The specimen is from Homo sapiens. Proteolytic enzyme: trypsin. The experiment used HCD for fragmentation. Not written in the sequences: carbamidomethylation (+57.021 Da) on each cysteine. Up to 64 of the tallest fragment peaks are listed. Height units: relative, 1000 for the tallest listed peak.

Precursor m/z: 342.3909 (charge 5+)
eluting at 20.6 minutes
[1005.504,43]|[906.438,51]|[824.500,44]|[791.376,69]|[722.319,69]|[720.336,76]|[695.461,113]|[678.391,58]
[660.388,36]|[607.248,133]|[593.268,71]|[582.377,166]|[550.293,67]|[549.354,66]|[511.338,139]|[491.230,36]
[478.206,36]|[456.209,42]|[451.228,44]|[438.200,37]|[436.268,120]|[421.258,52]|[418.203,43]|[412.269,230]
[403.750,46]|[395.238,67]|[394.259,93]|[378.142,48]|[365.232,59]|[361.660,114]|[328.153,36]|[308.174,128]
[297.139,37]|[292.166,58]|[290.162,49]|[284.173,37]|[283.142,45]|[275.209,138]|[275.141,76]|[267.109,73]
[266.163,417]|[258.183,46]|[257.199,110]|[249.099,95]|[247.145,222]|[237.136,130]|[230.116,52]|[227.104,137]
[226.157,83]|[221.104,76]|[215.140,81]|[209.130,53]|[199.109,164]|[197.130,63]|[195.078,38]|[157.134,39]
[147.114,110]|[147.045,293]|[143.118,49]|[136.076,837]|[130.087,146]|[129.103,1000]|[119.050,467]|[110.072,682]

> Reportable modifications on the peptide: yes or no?
None.

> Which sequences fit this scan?
YKPETQHELAVHKK
Probability correct: 99%

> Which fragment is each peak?
Imm-H (110.07), y1-H2O (129.10), y1-NH3 (130.09), Imm-Y (136.08), y1 (147.11), y2-H2O (257.20), y2-NH3 (258.18), b2-NH3 (275.14), y2 (275.21), b2 (292.17), int. AVH (308.17), int. PET (328.15), int. VHK (365.23), y3-H2O (394.26), y3-NH3 (395.24), y7-H2O++ (403.75), y3 (412.27), int. LAVH (421.26), int. AVHK (436.27), int. PETQ (456.21), y4 (511.34), y5 (582.38), int. PETQH (593.27), y6 (695.46), int. PETQHE (722.32), y7 (824.50)

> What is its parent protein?
Cell cycle checkpoint protein RAD17 (RAD17, O75943), residues 95 to 108.

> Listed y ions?
y1, y2, y3, y4, y5, y6 and y7.